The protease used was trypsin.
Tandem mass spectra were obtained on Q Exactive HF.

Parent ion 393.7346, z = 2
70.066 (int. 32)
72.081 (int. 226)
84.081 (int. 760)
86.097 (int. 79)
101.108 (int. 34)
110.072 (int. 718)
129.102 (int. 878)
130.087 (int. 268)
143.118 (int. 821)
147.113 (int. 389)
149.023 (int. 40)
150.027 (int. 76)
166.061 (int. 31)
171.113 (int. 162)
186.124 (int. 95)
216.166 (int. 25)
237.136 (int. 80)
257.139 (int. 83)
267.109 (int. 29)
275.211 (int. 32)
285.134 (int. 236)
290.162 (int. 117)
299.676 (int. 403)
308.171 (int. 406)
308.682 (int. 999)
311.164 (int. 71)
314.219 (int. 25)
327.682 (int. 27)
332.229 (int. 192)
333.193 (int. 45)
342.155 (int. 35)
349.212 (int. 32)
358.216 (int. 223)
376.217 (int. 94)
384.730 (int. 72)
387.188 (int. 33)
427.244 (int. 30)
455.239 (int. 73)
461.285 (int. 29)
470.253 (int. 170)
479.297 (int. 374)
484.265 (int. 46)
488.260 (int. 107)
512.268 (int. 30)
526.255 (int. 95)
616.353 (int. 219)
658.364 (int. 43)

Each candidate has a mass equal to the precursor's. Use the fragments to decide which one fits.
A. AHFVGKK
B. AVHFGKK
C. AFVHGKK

AVHFGKK, choice B.

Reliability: 99%
Peak assignments: y5++ = 308.682, y1-H2O = 129.102, a2 = 143.118, immonium K-NH3 = 84.081, immonium H = 110.072, b3 = 308.171, y1 = 147.113, y4 = 479.297, y1-NH3 = 130.087, int(HF) = 285.134, immonium V = 72.081, y6++ = 358.216, y5 = 616.353, y3 = 332.229, int(HFGK) = 470.253, b2 = 171.113, b3-H2O = 290.162, int(GK) = 186.124, int(HF-CO) = 257.139, int(VH) = 237.136, b4 = 455.239, parent-H2O++ = 384.730, int(FGK) = 333.193, int(HFG) = 342.155, immonium K = 101.108, y2 = 275.211, a4 = 427.244, y4-H2O = 461.285, y3-H2O = 314.219